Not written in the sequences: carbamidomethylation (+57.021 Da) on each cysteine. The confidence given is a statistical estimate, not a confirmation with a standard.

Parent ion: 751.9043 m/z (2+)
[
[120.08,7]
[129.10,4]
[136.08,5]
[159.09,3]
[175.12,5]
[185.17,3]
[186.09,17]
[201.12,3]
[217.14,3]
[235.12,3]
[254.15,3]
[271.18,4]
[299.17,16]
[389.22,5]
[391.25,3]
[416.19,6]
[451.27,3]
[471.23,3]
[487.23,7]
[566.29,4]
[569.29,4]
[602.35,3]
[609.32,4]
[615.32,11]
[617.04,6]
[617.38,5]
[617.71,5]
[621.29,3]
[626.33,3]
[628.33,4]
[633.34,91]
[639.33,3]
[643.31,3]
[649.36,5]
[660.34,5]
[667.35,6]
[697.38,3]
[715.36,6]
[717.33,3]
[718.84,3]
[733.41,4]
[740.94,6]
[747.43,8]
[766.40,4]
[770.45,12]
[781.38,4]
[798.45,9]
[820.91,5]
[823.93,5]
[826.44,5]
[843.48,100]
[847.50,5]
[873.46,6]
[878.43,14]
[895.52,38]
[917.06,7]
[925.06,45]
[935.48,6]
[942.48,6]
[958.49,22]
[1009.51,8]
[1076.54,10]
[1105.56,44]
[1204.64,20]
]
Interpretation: ANIVFDPLPFGNAK
Reliability: very strong, 99%
Alternative assignments: -
Calculated monoisotopic mass: 1501.7929 Da | Precursor error: +0.8 ppm | Matched intensity: 54% | Bond coverage: 7 of 13 | Precursor neutral mass: 1501.794 Da | Stretches of unproven order: A1-N2, P7-L8, P9-F10, G11-K14
Ion assignments: 120.08 -> imm. F, 129.10 -> y1-H2O+, 186.09 -> b2+, 201.12 -> y2-NH3+, 271.18 -> a3+, 299.17 -> b3+, 389.22 -> y4+, 416.19 -> PFGN internal, 487.23 -> PFGNA internal, 626.33 -> PLPFGN internal, 633.34 -> y6+, 643.31 -> b6-NH3+, 660.34 -> b6+, 826.44 -> y8-NH3+, 843.48 -> y8+, 958.49 -> y9+, 1105.56 -> y10+, 1204.64 -> y11+

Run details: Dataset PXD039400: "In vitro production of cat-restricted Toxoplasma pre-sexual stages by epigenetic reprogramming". The study's record names Homo sapiens and Toxoplasma gondii RH. Sample conditions: strain: RH AP2XII-1 mAID / AP2XI-2 mAID; material: infected human foreskin fibroblast cells; genotype: AP2XII-1 and AP2XI-2 conditional double knockdown (auxin-inducible degron); treatment: indole-3-acetic acid (AP2 depletion); time: 48 h; medium: DMEM with 10% fetal bovine serum. The peptides result from digestion with trypsin. Spectrometer: Q Exactive HF.